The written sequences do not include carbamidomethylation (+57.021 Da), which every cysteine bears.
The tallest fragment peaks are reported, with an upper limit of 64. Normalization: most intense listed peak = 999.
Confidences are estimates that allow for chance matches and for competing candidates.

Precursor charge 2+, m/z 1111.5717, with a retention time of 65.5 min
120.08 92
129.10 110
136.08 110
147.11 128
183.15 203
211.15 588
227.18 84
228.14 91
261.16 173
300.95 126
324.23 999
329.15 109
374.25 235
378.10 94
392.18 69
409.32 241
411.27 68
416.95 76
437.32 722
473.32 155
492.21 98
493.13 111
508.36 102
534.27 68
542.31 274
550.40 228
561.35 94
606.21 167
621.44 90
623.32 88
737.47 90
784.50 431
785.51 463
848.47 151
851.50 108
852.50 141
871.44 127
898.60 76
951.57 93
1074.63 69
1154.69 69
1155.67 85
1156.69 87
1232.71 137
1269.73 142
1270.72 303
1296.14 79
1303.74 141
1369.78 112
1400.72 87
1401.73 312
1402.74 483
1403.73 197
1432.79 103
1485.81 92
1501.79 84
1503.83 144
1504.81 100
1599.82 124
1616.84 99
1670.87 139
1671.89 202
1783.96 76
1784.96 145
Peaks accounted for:
- y1+, 147.11
- y5+, 561.35
- y8+, 848.47
- y10+, 1074.63
- y12+, 1232.71
- y13+, 1303.74
- y14+, 1432.79
- y15+, 1503.83
- b5+, 606.21
- y1-H2O+, 129.10
- y15-H2O+, 1485.81
Top candidate: IDDM[+15.9949]DIAEASALLATDGMLIK
Est. probability: 90%
Molecular formula: C94H160N22O35S2 | Calculated mass: 2221.0858 Da | Error: +19.4 ppm | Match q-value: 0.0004 | Source protein: Arsenate reductase family protein (RAK27_00465, A0AAW9JY41) | Position in protein: 73-93 | Protein's organism: Carnobacterium maltaromaticum | Order taken from the database: I1-D5, S10-A11, A14-D16, G17-I20

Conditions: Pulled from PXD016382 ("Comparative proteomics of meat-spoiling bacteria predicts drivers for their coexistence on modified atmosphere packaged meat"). Conditions of this sample: material: bacterial cells; medium: meat simulation medium; time: exponential growth phase. Protein cleavage by trypsin. Fragmentation: HCD; instrument: Q Exactive HF-X.